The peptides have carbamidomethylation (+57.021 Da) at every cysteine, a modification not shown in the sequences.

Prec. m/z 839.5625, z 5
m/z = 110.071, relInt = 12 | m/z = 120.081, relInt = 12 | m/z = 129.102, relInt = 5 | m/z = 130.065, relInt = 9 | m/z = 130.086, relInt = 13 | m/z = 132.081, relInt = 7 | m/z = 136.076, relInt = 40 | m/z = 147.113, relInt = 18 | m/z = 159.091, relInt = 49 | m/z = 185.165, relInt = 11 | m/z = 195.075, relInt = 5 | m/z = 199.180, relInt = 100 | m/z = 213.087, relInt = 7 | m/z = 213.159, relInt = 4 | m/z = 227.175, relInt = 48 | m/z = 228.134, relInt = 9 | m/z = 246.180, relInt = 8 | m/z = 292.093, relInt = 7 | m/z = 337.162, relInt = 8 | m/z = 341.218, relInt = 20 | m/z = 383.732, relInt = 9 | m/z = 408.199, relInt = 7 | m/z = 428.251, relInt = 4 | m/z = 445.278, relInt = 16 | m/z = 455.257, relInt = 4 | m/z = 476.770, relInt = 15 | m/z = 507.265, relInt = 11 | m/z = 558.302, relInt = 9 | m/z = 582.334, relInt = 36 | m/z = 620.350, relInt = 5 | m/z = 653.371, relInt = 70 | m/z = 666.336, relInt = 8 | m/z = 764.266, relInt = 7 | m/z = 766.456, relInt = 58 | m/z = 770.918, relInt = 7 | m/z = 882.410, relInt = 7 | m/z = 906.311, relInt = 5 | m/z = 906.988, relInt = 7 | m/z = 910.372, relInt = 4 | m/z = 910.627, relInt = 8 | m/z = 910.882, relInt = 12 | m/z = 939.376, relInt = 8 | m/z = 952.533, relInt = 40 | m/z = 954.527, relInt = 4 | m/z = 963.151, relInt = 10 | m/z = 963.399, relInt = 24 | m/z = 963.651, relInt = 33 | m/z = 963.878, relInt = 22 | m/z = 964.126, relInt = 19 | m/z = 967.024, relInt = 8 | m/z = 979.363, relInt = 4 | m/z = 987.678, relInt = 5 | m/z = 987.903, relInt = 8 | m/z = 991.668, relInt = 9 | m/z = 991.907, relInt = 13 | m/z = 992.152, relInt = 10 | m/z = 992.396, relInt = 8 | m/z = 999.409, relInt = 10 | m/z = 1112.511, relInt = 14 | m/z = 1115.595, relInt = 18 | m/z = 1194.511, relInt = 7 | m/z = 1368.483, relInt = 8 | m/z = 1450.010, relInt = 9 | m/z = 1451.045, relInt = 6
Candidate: TGSNCRLIN(+0.98)PDGSESGCGGWGHMMGDEGSAYWIAHQAVK
ID confidence: low
Not ruled out: TGSN(+0.98)CRLINPDGSESGCGGWGHMMGDEGSAYWIAHQAVK (very low)
These differ only in where the modification sits.
Measured neutral mass: 4192.776 Da
Peak annotations for the leading candidate: 110.07 -> immonium H, 129.10 -> y1-H2O, 130.09 -> y1-NH3, 136.08 -> immonium Y, 147.11 -> y1, 159.09 -> immonium W, 199.18 -> int. LI-CO, 213.09 -> int. N(+0.98)P, 227.18 -> int. LI, 246.18 -> y2, 337.16 -> int. AHQ, 383.73 -> y7++, 408.20 -> int. AHQA, 428.25 -> y4-NH3, 445.28 -> y4, 476.77 -> y8++, 558.30 -> y9++, 582.33 -> y5, 653.37 -> y6, 766.46 -> y7, 952.53 -> y8, 1115.60 -> y9

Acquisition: Derived from Homo sapiens. The experiment used HCD for fragmentation.